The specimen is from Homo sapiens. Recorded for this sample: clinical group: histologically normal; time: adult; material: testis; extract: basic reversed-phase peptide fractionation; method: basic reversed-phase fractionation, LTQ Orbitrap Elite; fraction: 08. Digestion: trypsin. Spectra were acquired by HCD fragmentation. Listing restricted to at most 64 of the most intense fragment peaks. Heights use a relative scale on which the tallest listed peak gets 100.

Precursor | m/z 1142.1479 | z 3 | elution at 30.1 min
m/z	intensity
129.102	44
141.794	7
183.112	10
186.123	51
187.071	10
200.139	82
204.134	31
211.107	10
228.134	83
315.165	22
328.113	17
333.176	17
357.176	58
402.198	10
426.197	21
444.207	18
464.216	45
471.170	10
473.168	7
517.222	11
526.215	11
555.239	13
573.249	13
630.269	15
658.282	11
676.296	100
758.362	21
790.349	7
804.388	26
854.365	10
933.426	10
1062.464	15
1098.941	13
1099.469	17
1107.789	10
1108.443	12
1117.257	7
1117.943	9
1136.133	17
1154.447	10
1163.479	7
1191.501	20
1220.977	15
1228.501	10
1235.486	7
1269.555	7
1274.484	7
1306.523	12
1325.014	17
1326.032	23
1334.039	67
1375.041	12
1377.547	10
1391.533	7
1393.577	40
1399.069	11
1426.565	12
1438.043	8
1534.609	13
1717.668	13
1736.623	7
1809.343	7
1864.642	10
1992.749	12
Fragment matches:
| m/z | ion |
|---|---|
| 204.134 | y2+ |
| 333.176 | y3+ |
| 464.216 | y4+ |
| 676.296 | y6+ |
| 804.388 | y7+ |
| 933.426 | y8+ |
| 1062.464 | y9+ |
| 1191.501 | y10+ |
| 1306.523 | y11+ |
| 1393.577 | y12+ |
| 854.365 | y15++ |
| 1098.941 | y20++ |
| 1163.479 | y21++ |
| 1220.977 | y22++ |
| 1334.039 | y24++ |
| 1426.565 | y26++ |
| 1534.609 | y28++ |
| 228.134 | b2+ |
| 357.176 | b3+ |
| 444.207 | b4+ |
| 573.249 | b5+ |
| 630.269 | b6+ |
| 758.362 | b7+ |
| 1099.469 | b10+ |
| 1717.668 | b16+ |
| 129.102 | y1-H2O+ |
| 186.123 | y2-H2O+ |
| 315.165 | y3-H2O+ |
| 658.282 | y6-H2O+ |
| 1154.447 | y21-H2O++ |
| 1325.014 | y24-H2O++ |
| 211.107 | b2-NH3+ |
| 426.197 | b4-H2O+ |
| 555.239 | b5-H2O+ |
| 1108.443 | b21-H2O++ |
| 200.139 | a2+ |
| 1136.133 | parent-H2O+++ |
| 187.071 | int EG |
| 402.198 | int SEGK |
| 471.170 | int PEDE |
| 473.168 | int PDME |
Peptide call: NLESEGKPEDEGSTEDEGKSDEEEKPDMEGK
Match probability: 99%
Modifications: none; Calculated monoisotopic mass: 3423.4267 Da; Mass error: -1.4 ppm; Share of listed intensity explained: 82%; Bond coverage: 20 of 30; Source protein: Transcription elongation factor A protein-like 5 (TCEAL5, Q5H9L2); Position in protein: 17-47; Precursor neutral mass: 3423.422 Da; Order not shown by the fragments: N1-L2, P8-E9, G12-D16, E17-K19, P26-D27, G30-K31